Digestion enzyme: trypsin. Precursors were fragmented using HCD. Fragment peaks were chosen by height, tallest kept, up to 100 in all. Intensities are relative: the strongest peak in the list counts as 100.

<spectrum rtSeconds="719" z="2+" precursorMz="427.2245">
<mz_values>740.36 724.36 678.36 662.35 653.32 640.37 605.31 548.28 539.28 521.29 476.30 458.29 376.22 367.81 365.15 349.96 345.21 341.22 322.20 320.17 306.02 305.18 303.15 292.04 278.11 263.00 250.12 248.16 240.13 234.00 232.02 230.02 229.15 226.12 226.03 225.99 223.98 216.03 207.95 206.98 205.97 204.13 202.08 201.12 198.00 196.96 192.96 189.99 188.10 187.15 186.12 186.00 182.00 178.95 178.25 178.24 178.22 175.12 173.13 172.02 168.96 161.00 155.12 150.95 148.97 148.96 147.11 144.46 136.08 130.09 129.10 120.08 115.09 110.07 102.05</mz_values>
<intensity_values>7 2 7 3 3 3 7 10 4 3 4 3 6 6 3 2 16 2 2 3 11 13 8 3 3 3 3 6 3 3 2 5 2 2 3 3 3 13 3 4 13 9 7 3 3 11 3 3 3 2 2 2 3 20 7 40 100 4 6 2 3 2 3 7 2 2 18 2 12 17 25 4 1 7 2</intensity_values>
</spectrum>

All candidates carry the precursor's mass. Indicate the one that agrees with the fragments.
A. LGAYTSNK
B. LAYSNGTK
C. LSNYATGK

C, i.e. LSNYATGK. How many b and y ions match? 2 for A, 4 for B and 8 for C.

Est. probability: 99%
Assignments: 147.11 y1, 204.13 y2, 305.18 y3, 376.22 y4, 539.28 y5, 653.32 y6, 740.36 y7, 201.12 b2, 129.10 y1-H2O, 130.09 y1-NH3, 186.12 y2-H2O, 173.13 a2, 136.08 Y immonium